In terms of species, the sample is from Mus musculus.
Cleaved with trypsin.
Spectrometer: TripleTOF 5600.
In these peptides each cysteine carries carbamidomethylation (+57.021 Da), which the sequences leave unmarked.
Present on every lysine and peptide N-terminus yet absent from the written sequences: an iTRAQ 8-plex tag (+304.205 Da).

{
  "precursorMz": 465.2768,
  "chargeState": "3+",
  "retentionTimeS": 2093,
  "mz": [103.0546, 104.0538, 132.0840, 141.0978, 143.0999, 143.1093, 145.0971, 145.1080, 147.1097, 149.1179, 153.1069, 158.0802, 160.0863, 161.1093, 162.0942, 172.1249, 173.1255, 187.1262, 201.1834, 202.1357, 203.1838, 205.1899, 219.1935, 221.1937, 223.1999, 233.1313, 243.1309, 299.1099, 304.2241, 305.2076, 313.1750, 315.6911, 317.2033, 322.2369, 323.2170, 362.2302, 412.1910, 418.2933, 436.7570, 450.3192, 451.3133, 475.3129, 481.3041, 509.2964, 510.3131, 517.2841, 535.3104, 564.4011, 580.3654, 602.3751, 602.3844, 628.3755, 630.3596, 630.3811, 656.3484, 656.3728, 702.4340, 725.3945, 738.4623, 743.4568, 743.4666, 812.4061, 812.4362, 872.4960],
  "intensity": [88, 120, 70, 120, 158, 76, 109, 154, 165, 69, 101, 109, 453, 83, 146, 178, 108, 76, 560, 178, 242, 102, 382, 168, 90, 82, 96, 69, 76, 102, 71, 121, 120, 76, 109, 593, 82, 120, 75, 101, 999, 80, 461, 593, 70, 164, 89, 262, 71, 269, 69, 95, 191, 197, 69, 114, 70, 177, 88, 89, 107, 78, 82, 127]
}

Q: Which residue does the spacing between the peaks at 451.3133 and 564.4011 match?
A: The spacing of 113.0878 matches leucine or isoleucine (L/I), whose residue mass is 113.0841.

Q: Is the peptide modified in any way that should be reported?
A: Negative.

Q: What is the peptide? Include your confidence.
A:
#1 GFFSSLK (prob. 0.95)

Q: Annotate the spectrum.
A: y1 at 451.3133, b1 at 362.2302, b2 at 509.2964, a2 at 481.3041, y2 at 564.4011, b4-H2O at 725.3945, b3 at 656.3728, intact tag at 305.2076, a3 at 628.3755, y4 at 738.4623, b5-H2O at 812.4061

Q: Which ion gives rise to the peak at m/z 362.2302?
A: Ion: b1. m/z: 362.2302. Corresponds to the first residue (G), charge 1+.

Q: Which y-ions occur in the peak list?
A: y1, y2 and y4.